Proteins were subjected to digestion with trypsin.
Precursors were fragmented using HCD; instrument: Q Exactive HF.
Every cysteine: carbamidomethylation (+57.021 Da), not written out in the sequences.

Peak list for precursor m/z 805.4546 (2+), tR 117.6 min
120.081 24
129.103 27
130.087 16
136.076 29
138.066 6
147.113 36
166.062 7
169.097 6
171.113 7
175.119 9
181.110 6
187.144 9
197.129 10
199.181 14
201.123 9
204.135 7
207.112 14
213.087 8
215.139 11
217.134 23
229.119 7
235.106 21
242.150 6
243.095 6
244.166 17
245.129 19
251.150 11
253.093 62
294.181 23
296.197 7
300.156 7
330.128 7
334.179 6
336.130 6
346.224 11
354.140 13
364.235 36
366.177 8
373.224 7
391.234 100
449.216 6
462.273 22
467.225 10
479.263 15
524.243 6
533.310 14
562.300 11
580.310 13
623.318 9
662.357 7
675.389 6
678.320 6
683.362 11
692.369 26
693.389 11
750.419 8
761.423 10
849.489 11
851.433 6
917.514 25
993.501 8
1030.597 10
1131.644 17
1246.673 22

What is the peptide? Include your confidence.
LLHDTIGVVEAAPFK
Certainty: 99%

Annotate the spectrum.
| m/z | ion |
|---|---|
| 147.113 | y1 |
| 294.181 | y2 |
| 391.234 | y3 |
| 462.273 | y4 |
| 533.310 | y5 |
| 662.357 | y6 |
| 761.423 | y7 |
| 917.514 | y9 |
| 1030.597 | y10 |
| 1131.644 | y11 |
| 1246.673 | y12 |
| 692.369 | y13++ |
| 364.235 | b3 |
| 479.263 | b4 |
| 580.310 | b5 |
| 693.389 | b6 |
| 750.419 | b7 |
| 849.489 | b8 |
| 129.103 | y1-H2O |
| 130.087 | y1-NH3 |
| 373.224 | y3-H2O |
| 683.362 | y13-H2O++ |
| 346.224 | b3-H2O |
| 562.300 | b5-H2O |
| 675.389 | b6-H2O |
| 199.181 | a2 |
| 169.097 | internal AP |
| 171.113 | internal IG |
| 187.144 | internal TI-CO |
| 197.129 | internal TI-H2O |
| 201.123 | internal VE-CO |
| 215.139 | internal TI |
| 217.134 | internal PF-CO |
| 229.119 | internal VE |
| 245.129 | internal PF |
| 251.150 | internal LH |
| 253.093 | internal HD |
| 300.156 | internal VEA |
| 336.130 | internal HDT-H2O |
| 354.140 | internal HDT |
| 366.177 | internal LHD |
| 467.225 | internal LHDT |
| 120.081 | imm. F |

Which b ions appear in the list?
b3, b4, b5, b6, b7 and b8.